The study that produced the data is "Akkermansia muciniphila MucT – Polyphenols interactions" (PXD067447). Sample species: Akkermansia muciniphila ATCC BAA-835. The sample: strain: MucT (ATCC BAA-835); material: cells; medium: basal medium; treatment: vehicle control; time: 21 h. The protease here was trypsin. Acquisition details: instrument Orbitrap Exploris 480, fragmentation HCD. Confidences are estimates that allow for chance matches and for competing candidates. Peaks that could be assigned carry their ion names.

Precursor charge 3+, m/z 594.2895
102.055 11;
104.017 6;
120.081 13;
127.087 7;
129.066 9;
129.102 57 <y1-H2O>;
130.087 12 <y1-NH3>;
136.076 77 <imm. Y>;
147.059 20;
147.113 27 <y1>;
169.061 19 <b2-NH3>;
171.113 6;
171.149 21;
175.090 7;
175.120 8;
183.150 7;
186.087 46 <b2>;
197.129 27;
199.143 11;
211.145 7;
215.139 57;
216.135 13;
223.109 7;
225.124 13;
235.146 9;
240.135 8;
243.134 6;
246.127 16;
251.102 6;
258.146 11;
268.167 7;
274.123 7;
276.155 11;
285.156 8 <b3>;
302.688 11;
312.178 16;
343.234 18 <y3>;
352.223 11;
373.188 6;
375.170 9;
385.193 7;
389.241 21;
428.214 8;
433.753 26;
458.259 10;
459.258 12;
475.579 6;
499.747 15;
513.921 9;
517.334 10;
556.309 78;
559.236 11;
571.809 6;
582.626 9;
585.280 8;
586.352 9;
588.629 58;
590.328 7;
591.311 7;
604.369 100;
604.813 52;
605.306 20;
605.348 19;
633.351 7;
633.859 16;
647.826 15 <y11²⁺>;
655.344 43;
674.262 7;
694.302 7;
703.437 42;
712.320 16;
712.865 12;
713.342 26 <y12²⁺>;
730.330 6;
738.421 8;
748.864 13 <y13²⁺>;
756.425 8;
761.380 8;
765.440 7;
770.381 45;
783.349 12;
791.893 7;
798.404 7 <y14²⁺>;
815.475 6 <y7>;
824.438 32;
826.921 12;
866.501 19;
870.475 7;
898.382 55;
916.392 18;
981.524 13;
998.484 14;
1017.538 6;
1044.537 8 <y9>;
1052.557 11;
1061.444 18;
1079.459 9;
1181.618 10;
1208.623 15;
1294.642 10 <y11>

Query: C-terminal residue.
K, that is, lysine.

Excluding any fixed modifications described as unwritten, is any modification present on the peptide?
None to report.

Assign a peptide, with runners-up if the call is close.
GQVAMSYDNGKTWPVK
Match probability: 90%
Likely interfering peptide: IQKNPALFNSLPPSQK (3+, m/z 594.67): y4 459.258, y5 556.309, y7 756.425, y9 1017.538